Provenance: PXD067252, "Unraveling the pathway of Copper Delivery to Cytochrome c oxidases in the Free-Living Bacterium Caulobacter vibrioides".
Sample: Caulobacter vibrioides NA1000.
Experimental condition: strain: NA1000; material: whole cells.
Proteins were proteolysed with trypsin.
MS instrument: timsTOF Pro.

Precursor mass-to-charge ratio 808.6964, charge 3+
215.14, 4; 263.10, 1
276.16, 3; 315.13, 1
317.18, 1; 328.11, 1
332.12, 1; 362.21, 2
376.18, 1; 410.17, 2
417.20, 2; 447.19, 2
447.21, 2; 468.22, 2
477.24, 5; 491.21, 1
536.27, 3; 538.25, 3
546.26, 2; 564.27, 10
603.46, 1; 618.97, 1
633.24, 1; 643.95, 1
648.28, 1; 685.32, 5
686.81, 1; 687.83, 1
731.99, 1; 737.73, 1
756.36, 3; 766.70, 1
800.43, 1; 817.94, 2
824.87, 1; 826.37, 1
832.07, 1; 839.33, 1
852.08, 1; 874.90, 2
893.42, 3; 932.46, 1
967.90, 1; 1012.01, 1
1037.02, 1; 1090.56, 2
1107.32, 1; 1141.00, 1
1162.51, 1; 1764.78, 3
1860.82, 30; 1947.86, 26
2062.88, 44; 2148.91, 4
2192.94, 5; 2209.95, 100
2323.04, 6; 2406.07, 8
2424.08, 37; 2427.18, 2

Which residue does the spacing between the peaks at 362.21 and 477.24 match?
Here the gap is 115.03, a match for aspartate (D) with its residue mass of 115.03.

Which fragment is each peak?
215.14 (b2+) | 276.16 (y2+) | 362.21 (b3+) | 410.17 (int(FFD)) | 447.19 (int(FDSP)) | 447.21 (y7++) | 477.24 (b4+) | 536.27 (a5+) | 538.25 (y4+) | 546.26 (b5-H2O+) | 564.27 (b5+) | 685.32 (y5+) | 686.81 (y12++) | 756.36 (y6+) | 824.87 (y14++) | 893.42 (y7+) | 1860.82 (y16+) | 1947.86 (y17+) | 2062.88 (y18+) | 2148.91 (b19+) | 2192.94 (y19-NH3+) | 2209.95 (y19+) | 2323.04 (y20+) | 2424.08 (precursor+)

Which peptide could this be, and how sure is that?
TLFDSPDFEGHEGVHAFFDEK, probability 99%

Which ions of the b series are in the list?
b2, b3, b4, b5 and b19.